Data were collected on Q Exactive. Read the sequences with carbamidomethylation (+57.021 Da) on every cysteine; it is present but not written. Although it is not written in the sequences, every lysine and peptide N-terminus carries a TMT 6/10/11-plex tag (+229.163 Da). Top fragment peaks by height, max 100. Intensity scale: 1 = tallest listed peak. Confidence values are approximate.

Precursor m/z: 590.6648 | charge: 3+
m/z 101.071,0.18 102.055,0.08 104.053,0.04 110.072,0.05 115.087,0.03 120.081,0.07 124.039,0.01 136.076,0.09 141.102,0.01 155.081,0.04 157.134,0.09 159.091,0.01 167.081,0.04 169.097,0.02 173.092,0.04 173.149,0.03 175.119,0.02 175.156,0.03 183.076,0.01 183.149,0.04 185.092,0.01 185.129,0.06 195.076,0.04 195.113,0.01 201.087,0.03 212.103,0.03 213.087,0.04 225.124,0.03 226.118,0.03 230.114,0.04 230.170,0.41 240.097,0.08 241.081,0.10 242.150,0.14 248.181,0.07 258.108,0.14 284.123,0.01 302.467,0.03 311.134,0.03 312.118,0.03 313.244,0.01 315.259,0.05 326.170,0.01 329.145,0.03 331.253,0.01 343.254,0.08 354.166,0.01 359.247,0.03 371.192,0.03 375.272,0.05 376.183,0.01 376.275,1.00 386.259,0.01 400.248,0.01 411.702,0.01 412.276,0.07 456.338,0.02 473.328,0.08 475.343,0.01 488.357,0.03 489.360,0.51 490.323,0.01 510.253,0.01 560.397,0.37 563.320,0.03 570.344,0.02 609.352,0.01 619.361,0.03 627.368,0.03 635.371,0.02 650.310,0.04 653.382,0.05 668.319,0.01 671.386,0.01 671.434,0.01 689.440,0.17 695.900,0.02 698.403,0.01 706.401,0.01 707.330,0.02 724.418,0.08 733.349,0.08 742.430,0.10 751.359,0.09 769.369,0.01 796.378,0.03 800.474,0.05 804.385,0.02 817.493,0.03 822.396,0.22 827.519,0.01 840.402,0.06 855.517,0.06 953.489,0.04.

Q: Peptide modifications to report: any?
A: Yes, it has phosphorylation on S2.

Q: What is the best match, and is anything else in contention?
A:
1. IS[+79.9663]GTTALQEALK 98%

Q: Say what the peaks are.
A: 101.07 -> imm(Q); 102.06 -> imm(E); 155.08 -> int(TA-H2O); 157.13 -> int(AL-CO); 173.09 -> int(TA); 183.08 -> int(EA-H2O); 185.13 -> int(AL); 201.09 -> int(EA); 230.11 -> int(QE-CO); 230.17 -> cleaved tag; 240.10 -> int(QE-H2O); 242.15 -> int(LQ); 258.11 -> int(QE); 311.13 -> int(QEA-H2O); 315.26 -> a1; 329.15 -> int(QEA); 343.25 -> b1; 359.25 -> y1-NH3; 371.19 -> int(LQE); 376.28 -> y1; 400.25 -> y5-H2O²⁺; 412.28 -> b2-H3PO4; 489.36 -> y2; 510.25 -> b2; 560.40 -> y3; 570.34 -> b4-H3PO4; 650.31 -> b4-H2O; 668.32 -> b4; 671.39 -> b5-H3PO4; 671.43 -> y4-H2O; 689.44 -> y4; 742.43 -> b6-H3PO4; 751.36 -> b5-H2O; 769.37 -> b5; 800.47 -> y5-NH3; 817.49 -> y5; 822.40 -> b6-H2O; 840.40 -> b6; 855.52 -> b7-H3PO4; 953.49 -> b7